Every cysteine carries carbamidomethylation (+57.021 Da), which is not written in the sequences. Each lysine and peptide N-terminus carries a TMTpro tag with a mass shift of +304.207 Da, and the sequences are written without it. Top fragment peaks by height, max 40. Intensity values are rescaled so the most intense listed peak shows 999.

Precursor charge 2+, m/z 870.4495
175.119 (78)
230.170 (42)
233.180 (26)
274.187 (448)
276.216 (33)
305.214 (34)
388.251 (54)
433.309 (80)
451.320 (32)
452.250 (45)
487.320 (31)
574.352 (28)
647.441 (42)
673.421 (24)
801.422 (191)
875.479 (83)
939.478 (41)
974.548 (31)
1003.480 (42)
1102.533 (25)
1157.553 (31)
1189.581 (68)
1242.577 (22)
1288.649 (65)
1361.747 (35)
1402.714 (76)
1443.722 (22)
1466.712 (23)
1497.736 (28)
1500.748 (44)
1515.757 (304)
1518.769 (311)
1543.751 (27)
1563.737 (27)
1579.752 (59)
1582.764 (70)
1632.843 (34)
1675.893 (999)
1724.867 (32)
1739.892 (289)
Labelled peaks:
175.119: y1
274.187: y2
801.422: y7
1003.480: y9
1189.581: y11
1288.649: y12
452.250: b1
939.478: b6
1466.712: b11
487.320: b2-CH4SO
574.352: b3-CH4SO
673.421: b4-CH4SO
875.479: b6-CH4SO
974.548: b7-CH4SO
1402.714: b11-CH4SO
1739.892: precursor
305.214: intact tag
Peptide call: M(+15.99)VSVSDVQQGDVR
Match confidence: very strong
Mods: oxidation on M1 | Molecular formula: C65[13C]7H123N19[15N]2O26S | Precursor error: +0.0 ppm | Bond coverage: 6 of 12 | Source protein: Xin actin-binding repeat-containing protein 1-like (LOC103065898, A0A9F5MTW9) | Measured neutral mass: 1738.884 Da | Residues the ladder does not order: S3-V4, S5-D6, V7-D11

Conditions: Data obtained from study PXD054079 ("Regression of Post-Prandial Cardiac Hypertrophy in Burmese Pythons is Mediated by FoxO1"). Sample species: Python bivittatus. Proteolysis: trypsin. Acquired on Q Exactive HF-X. Processing: isotope clusters collapsed and converted to charge 1; other peaks left as measured.